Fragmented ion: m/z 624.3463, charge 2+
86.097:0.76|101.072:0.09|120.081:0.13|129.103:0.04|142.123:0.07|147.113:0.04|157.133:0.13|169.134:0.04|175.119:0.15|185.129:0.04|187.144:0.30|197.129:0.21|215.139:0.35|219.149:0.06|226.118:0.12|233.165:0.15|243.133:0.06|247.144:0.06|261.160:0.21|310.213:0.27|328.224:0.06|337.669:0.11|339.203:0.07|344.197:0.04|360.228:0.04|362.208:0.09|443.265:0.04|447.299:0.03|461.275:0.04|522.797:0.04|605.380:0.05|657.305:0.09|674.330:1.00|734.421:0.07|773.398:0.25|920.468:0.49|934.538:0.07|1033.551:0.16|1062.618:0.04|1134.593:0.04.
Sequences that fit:
1. LTIFVPQ[Deamidated]IC[Carbamidomethyl]R (90%)
Modified residues: deamidation on Q7 and carbamidomethylation on C9 | Formula: C57H94N14O15S | Calculated mass: 1246.6744 Da | Precursor mass error: +2.9 ppm | Matched intensity: 84% | Protein's organism: Caenorhabditis elegans | Measured neutral mass: 1246.678 Da | Residues whose order the peaks leave open: P6-C9
Assignments: y1 = 175.119 | y5 = 674.330 | y5^2 = 337.669 | y6 = 773.398 | y7 = 920.468 | y8 = 1033.551 | y9 = 1134.593 | b2 = 215.139 | b3 = 328.224 | y5-NH3 = 657.305 | b2-H2O = 197.129 | b3-H2O = 310.213 | a2 = 187.144 | FV-CO internal = 219.149 | IF-CO internal = 233.165 | Q[Deamidated]I internal = 243.133 | FV internal = 247.144 | IF internal = 261.160 | FVP internal = 344.197 | IFV internal = 360.228 | TIF internal = 362.208 | TIFV internal = 461.275 | imm(L/I) = 86.097 | imm(F) = 120.081

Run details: Species in the dataset: Caenorhabditis elegans and Homo sapiens. For digestion, trypsin was used. Data were collected with HCD fragmentation on Q Exactive HF.